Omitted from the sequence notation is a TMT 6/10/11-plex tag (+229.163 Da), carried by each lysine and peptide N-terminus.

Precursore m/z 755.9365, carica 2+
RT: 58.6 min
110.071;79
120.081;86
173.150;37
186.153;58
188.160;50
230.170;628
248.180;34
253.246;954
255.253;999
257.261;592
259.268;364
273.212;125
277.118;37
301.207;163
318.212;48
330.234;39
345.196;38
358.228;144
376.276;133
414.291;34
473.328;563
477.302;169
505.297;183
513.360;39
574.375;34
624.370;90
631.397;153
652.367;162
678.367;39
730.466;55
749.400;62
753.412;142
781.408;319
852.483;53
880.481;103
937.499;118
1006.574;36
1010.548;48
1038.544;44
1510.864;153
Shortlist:
* AGFFEVGTPK (0.99)
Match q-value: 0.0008
From protein: Enoyl reductase (ER) domain-containing protein (KIW84_046206, A0A9D4XLA9)
Location: 144-153
Neutral mass: 1509.858 Da
Matched peaks:
immonium F 120.081
tag ion 230.170
a1 273.212
b1 301.207
a2 330.234
b2 358.228
y1 376.276
y2 473.328
a3 477.302
b3 505.297
y3 574.375
a4 624.370
y4 631.397
b4 652.367
y5 730.466
a5 753.412
b5 781.408
a6 852.483
b6 880.481
b7 937.499
y7 1006.574
a8 1010.548
b8 1038.544
p 1510.864

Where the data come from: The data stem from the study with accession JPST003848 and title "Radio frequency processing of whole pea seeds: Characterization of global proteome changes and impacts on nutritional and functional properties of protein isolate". The analysed material came from Lathyrus oleraceus subsp. oleraceus. Conditions of this sample: material: seed protein isolate. Proteins were subjected to digestion with trypsin. Instrument: Q Exactive.